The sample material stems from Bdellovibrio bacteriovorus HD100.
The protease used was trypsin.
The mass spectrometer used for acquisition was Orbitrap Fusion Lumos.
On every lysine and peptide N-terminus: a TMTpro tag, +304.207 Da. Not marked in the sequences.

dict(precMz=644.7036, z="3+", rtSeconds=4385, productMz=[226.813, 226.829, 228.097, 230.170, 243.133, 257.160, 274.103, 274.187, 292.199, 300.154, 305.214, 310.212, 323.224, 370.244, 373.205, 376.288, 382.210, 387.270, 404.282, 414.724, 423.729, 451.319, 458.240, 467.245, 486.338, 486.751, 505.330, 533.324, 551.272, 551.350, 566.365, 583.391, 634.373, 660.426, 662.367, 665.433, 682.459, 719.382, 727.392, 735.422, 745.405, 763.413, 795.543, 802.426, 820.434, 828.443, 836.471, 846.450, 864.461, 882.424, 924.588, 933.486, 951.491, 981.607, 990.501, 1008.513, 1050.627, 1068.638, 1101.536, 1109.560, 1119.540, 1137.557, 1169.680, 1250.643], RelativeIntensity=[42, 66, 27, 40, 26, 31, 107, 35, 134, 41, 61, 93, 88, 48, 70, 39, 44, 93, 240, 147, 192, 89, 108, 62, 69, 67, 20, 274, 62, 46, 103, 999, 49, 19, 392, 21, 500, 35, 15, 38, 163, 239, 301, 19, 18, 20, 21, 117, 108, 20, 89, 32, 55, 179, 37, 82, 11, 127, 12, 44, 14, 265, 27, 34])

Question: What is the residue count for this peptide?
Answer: 15 residues long.

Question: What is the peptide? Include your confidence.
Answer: VEETTSGEIVPVIVR
Assignment confidence: confident

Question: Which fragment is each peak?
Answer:
274.187 y2
387.270 y3
486.338 y4
583.391 y5
292.199 y5^2+
682.459 y6
795.543 y7
924.588 y8
981.607 y9
1068.638 y10
1169.680 y11
404.282 b1
533.324 b2
662.367 b3
763.413 b4
864.461 b5
951.491 b6
1008.513 b7
1137.557 b8
1250.643 b9
257.160 y2-NH3
370.244 y3-NH3
566.365 y5-NH3
665.433 y6-NH3
1050.627 y10-H2O
745.405 b4-H2O
846.450 b5-H2O
933.486 b6-H2O
990.501 b7-H2O
1119.540 b8-H2O
376.288 a1
505.330 a2
634.373 a3
735.422 a4
836.471 a5
1109.560 a8
243.133 internal EI
274.103 internal SGE
300.154 internal GEI
310.212 internal IVP
305.214 intact tag

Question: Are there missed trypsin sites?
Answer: Missed sites: 0.

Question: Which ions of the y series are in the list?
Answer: y2, y3, y4, y5, y6, y7, y8, y9, y10 and y11.

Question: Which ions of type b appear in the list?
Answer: b1, b2, b3, b4, b5, b6, b7, b8 and b9.

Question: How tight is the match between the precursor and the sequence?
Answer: m/z (calc) = 644.7039; error = -0.5 ppm.